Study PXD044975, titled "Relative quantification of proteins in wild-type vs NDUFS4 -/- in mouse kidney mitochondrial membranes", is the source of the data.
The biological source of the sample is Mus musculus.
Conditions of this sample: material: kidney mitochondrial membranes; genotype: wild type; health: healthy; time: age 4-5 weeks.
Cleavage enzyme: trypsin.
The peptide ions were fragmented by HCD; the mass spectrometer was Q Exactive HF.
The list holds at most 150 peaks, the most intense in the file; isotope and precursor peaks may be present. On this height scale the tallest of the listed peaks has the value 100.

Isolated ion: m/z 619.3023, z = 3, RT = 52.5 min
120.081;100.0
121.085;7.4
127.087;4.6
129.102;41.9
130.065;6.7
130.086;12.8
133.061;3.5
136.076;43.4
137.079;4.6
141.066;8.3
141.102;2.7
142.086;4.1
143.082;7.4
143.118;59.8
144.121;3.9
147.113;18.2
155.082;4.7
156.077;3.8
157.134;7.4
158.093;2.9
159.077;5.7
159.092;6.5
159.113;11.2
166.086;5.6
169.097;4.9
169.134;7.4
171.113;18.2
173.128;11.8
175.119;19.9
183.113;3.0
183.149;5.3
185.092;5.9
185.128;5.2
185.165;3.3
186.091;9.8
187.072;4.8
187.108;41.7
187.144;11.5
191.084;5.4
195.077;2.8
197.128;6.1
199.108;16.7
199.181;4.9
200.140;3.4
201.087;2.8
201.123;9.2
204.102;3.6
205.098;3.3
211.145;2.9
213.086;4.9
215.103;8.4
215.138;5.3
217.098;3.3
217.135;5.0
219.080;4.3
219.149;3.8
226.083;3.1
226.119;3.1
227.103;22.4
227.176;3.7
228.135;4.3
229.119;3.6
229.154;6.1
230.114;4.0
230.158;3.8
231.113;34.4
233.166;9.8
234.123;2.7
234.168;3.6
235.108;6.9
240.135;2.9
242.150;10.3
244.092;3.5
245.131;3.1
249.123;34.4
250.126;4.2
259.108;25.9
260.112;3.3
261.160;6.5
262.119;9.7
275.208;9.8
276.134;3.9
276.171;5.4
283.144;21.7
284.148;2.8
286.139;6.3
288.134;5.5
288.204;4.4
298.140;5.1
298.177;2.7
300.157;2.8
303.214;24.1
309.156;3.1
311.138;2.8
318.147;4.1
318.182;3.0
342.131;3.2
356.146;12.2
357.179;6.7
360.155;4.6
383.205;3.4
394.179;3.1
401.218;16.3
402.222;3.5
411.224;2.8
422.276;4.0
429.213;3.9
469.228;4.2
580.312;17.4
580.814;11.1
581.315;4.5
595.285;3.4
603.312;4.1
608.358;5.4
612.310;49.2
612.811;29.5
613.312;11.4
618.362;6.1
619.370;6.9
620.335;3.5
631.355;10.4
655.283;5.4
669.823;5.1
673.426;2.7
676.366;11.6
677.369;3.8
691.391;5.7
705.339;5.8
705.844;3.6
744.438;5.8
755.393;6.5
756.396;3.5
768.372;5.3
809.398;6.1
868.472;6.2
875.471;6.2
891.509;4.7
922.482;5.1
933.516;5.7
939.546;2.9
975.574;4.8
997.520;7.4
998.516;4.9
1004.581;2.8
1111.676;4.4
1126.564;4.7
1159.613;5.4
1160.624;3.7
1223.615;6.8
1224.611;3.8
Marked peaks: 147.113 y1 | 275.208 y2 | 422.276 y3 | 608.358 y4 | 755.393 y5 | 868.472 y6 | 997.520 y7 | 1126.564 y8 | 1223.615 y9 | 612.310 y9++ | 669.823 y10++ | 705.339 y11++ | 129.102 y1-H2O | 130.086 y1-NH3 | 691.391 y5-CH4SO | 933.516 y7-CH4SO | 1159.613 y9-CH4SO | 580.312 y9-CH4SO++ | 259.108 b2-H2O | 429.213 b4-H2O | 249.123 a2 | 242.150 internal GIA | 300.157 internal IAD | 318.182 internal FGI | 342.131 internal DPE | 356.146 internal PEE | 357.179 internal GIAD | 469.228 internal PEEI | 120.081 Imm-F | 159.092 Imm-W | 121.085 Imm-F isotope | 250.126 a2 isotope | 260.112 b2-H2O isotope | 580.814 y9-CH4SO++ isotope | 581.315 y9-CH4SO++ 2nd isotope | 612.811 y9++ isotope | 613.312 y9++ 2nd isotope | 705.844 y11++ isotope | 756.396 y5 isotope | 998.516 y7 isotope | 1160.624 y9-CH4SO isotope | 1224.611 y9 isotope
Best candidate: EFGIADPEEIM[Oxidation]WFKK (confident)
PTMs: oxidation on M11
Precursor error: -0.6 ppm
Backbone bonds with an ion: 11 of 14
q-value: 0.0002
Protein: Peroxisomal acyl-coenzyme A oxidase 1 (Acox1, Q9R0H0)
Protein's organism: Mus musculus
Observed mass: 1854.885 Da